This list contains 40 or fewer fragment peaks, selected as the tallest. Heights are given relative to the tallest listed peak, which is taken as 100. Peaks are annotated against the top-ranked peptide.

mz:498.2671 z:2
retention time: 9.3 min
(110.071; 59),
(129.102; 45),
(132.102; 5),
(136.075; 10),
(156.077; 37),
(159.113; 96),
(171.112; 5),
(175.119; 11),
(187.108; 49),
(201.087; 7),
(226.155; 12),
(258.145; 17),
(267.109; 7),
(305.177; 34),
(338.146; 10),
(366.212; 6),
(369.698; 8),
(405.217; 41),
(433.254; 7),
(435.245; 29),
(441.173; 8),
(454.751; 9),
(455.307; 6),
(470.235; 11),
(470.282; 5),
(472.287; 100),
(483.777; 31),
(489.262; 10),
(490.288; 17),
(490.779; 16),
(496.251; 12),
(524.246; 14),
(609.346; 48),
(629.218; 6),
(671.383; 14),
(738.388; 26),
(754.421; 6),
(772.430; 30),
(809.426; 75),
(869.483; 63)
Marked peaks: {"472.287": "y4", "159.113": "a2", "809.426": "y7", "110.071": "immonium H", "187.108": "b2", "609.346": "y5", "405.217": "y7(2+)", "305.177": "y5(2+)", "738.388": "y6", "258.145": "b3", "524.246": "b5", "496.251": "a5", "175.119": "y1", "338.146": "int(AEH)", "489.262": "precursor-18(2+)", "454.751": "y8(2+)", "369.698": "y6(2+)", "267.109": "int(EH)", "201.087": "int(AE)", "171.112": "int(VA)"}
ID: SVAEHPLSR (99%)
Mods: none
Calculated monoisotopic mass: 994.5196 Da
Precursor mass error: +0.1 ppm
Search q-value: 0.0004
Measured neutral mass: 994.520 Da
Order not fixed by the main ion series: P6-S8

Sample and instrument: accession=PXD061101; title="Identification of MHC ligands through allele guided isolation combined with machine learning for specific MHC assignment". Taxon: Homo sapiens. The study tests how the acetonitrile concentration used to elute MHC class I ligands from C18 cartridges changes which ligands are recovered, including modified peptides and allele-specific ligands. Immunoprecipitated MHC eluates from one cell line lysate were split and eluted with 5%, 20%, 35%, 50% acetonitrile or a sequential mix. The data also support a new MHC class I ligand prediction algorithm. Sample conditions: strain: LP-1; material: cell line MHC class I immunopeptides; extract: 50% acetonitrile C18 elution. Protease treatment was omitted before the peptides were measured. How were the spectra acquired? On Q Exactive, using HCD.